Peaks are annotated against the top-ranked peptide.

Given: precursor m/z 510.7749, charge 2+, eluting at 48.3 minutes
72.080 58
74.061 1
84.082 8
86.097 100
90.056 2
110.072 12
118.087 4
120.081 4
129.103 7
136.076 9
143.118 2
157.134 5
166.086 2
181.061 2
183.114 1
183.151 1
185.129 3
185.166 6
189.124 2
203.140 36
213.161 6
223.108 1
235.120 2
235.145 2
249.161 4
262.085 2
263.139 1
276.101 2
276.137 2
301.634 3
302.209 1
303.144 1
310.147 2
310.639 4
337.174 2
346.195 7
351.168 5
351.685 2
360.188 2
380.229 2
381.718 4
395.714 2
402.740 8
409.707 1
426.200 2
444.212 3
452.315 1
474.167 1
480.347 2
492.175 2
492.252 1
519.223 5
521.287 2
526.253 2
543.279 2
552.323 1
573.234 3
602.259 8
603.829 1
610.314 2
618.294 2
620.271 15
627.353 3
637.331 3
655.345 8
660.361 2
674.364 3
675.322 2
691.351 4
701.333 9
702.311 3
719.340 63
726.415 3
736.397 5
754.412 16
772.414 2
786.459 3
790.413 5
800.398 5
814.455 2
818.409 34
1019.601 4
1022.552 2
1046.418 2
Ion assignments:
- y1 +A, 90.056
- y2 +L, 203.140
- y3 +V, 302.209
- b2 +KM[+15.9949], 276.137
- b4 +QD, 519.223
- b5 +T, 620.271
- b5++, 310.639
- b6 +V, 719.340
- b7 +V, 818.409
- b7++, 409.707
- y2-H2O, 185.129
- b5-H2O, 602.259
- b5-H2O++, 301.634
- b6-CH4SO, 655.345
- b6-H2O, 701.333
- b6-NH3, 702.311
- b6-H2O++, 351.168
- b7-CH4SO, 754.412
- b7-H2O, 800.398
- a7, 790.413
- internal VL-CO, 185.166
- internal VL, 213.161
- internal M[+15.9949]Q, 276.101
- internal QDTV, 444.212
- internal M[+15.9949]QDT, 492.175
- V immonium, 72.080
- T immonium, 74.061
- K-NH3 immonium, 84.082
- L/I immonium, 86.097
Proposed peptide: KM[+15.9949]QDTVVLA
Certainty: high, 99%
Elemental formula: C43H77N11O15S
Calculated monoisotopic mass: 1019.5321 Da
Cleavages seen: 6 of 8
Observed mass: 1019.535 Da
Residues the ladder does not order: K1-M2, Q3-D4

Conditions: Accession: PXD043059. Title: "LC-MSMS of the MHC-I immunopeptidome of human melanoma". Biological source: Homo sapiens. Sample conditions: extract: MHC class I immunoprecipitated peptides. The spectra come from peptides that were not subjected to protease digestion. Spectra from orbitrap.